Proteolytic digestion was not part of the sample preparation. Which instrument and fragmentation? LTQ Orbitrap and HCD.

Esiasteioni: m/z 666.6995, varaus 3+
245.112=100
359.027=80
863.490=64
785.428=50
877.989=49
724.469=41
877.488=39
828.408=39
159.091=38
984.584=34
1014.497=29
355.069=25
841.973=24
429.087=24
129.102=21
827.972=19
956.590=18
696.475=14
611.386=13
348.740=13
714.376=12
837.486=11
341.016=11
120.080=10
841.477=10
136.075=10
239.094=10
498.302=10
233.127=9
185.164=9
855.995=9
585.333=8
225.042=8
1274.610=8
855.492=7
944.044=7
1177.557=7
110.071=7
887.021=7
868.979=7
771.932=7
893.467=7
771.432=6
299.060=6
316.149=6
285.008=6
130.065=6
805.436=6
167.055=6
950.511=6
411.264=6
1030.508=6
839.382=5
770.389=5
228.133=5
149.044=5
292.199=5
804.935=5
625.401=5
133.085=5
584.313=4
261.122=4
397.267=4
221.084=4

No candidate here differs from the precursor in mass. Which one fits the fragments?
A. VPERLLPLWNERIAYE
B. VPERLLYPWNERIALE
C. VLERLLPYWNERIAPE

Option: C; peptide: VLERLLPYWNERIAPE. The counts of b and y ions that match are 0 for A, 0 for B and 16 for C.

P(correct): 99%
What each peak is:
| m/z | ion |
|---|---|
| 136.075 | Y immonium |
| 159.091 | W immonium |
| 185.164 | a2 |
| 233.127 | internal PY-CO |
| 245.112 | y2 |
| 261.122 | internal PY |
| 316.149 | y3 |
| 411.264 | b7^2 |
| 498.302 | b4 |
| 585.333 | y5 |
| 611.386 | b5 |
| 696.475 | a6 |
| 714.376 | y6 |
| 724.469 | b6 |
| 785.428 | b12^2 |
| 841.973 | b13^2 |
| 868.979 | b14-NH3^2 |
| 877.488 | b14^2 |
| 877.989 | b14^2 isotope |
| 893.467 | y14^2 |
| 956.590 | a8 |
| 984.584 | b8 |
| 1014.497 | y8 |
| 1177.557 | y9 |
| 1274.610 | y10 |